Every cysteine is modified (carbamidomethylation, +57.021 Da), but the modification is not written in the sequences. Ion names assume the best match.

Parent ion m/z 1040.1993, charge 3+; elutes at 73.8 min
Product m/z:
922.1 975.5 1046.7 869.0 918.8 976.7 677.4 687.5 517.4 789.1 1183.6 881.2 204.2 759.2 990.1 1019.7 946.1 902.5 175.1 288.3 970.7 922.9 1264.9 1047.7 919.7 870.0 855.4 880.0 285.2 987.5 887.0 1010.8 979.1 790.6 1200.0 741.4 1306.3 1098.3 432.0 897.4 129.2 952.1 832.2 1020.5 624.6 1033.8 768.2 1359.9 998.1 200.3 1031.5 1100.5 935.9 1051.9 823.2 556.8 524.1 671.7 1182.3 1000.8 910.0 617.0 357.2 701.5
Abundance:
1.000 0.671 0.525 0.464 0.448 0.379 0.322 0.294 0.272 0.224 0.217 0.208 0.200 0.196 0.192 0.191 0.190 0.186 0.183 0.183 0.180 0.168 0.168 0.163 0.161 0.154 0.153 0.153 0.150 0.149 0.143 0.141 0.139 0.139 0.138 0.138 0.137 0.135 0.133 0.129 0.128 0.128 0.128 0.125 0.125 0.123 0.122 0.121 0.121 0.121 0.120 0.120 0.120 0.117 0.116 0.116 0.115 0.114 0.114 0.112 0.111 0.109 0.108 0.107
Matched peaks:
288.3  y2 +LR
517.4  y4 +TQ
677.4  y5 +C
790.6  y6 +I
918.8  y7 +Q
975.5  y8 +G
1046.7  y9 +A
524.1  y9^2+
129.2  b2 +AG
200.3  b3 +A
952.1  b19^2+
987.5  b20^2+ +A
990.1  y18-H2O^2+
919.7  y7 isotope
976.7  y8 isotope
1047.7  y9 isotope
Candidates, best first:
1. AGALSVVEKPVATTNDGYEAVAGQICTQLR: 99%
Mods: only the fixed ones; Theoretical neutral mass: 3117.5765 Da; Error: -0.1 ppm; Protein: Protein-glutamate methylesterase/protein-glutamine glutaminase (cheB, A0AAX3WBL9); Position in protein: 106-135; Taxon: Methylorubrum extorquens

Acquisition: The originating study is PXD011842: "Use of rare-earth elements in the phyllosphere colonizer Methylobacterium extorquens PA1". The origin of the sample is Methylorubrum extorquens PA1. Conditions of this sample: strain: PA1; material: bacterial cells. Digestion of the proteins employed trypsin. Recorded with HCD fragmentation (instrument: Orbitrap Fusion). Fragments were measured at unit resolution, so match them within 0.5 m/z.